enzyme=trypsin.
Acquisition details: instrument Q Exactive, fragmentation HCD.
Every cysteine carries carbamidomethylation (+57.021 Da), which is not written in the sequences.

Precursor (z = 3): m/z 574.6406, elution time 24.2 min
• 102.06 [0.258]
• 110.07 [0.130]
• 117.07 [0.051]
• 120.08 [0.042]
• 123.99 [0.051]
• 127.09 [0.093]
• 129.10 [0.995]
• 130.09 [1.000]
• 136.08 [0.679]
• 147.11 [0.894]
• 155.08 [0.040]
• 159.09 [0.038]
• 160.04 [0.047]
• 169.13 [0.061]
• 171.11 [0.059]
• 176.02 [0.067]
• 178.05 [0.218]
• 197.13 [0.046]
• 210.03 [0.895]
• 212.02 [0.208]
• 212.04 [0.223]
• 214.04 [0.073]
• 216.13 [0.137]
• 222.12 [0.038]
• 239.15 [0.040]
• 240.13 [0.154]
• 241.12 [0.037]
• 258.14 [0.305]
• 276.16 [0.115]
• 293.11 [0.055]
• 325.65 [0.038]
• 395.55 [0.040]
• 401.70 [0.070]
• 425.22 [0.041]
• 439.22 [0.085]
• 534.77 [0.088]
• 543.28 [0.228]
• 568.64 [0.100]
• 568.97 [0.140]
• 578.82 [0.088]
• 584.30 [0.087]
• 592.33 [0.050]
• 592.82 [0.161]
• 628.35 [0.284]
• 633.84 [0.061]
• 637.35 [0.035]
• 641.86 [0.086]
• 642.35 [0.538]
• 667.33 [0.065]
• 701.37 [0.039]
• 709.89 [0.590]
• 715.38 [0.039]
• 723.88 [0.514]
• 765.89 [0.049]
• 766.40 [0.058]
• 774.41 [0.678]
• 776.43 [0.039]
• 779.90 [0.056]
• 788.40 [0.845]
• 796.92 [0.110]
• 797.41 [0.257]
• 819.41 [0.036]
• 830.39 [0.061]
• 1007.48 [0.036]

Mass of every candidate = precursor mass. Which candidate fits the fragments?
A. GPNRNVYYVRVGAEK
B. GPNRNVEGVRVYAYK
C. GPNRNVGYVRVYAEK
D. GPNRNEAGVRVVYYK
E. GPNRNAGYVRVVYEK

E

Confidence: very strong, 99%
Fragment ions: immonium E (102.06) | a2+ (127.09) | y1-H2O+ (129.10) | y1-NH3+ (130.09) | immonium Y (136.08) | y1+ (147.11) | b2+ (155.08) | y2-H2O+ (258.14) | y2+ (276.16) | YE internal (293.11) | b7-NH3++ (325.65) | b4+ (425.22) | y3+ (439.22) | b10-NH3++ (534.77) | b10++ (543.28) | parent-H2O+++ (568.64) | parent-NH3+++ (568.97) | b11-NH3++ (584.30) | y10++ (592.33) | b11++ (592.82) | b12-NH3++ (633.84) | y5+ (637.35) | b12++ (642.35) | b7+ (667.33) | b13-NH3++ (715.38) | b13++ (723.88) | y6-NH3+ (776.43) | b14-NH3++ (779.90) | b14++ (788.40) | b8+ (830.39)